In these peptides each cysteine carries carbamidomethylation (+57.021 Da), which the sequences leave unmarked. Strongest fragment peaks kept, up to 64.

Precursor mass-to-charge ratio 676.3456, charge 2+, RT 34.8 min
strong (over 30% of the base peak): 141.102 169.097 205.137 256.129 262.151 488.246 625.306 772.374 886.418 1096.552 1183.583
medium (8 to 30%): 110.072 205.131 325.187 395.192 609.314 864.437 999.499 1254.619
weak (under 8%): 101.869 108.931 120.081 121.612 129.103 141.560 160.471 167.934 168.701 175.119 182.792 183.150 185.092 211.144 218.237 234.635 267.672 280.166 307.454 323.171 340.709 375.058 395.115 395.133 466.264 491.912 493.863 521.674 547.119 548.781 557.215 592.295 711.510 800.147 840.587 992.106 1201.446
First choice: PASPINFHPESR (high, 99%)
Mods: none
Chemical formula: C60H90N18O18
Theoretical neutral mass: 1350.6680 Da
From protein: Zinc finger protein 280D (ZNF280D, Q6N043)
Position in protein: 102-113
Organism: Homo sapiens
Ions assigned: y(4) 488.246, y(9) 1096.552, b(2) 169.097, y(7) 886.418, b(3) 256.129, y(5) 625.306, a(2) 141.102, y(2) 262.151, y(10) 1183.583, y(6) 772.374, internal-PINFH 609.314, b(8) 864.437, imm(H) 110.072, y(8) 999.499, internal-PIN 325.187, y(11) 1254.619, imm(F) 120.081, y(9)^2 548.781, y(1) 175.119, internal-PI-CO 183.150, internal-SP 185.092, y(10)^2 592.295, b(5) 466.264, internal-PI 211.144

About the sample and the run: The sample was taken from Homo sapiens. Experimental condition: strain: U2OS; material: cells; method: Q Exactive HF; fraction: F6. Fragmentation = HCD.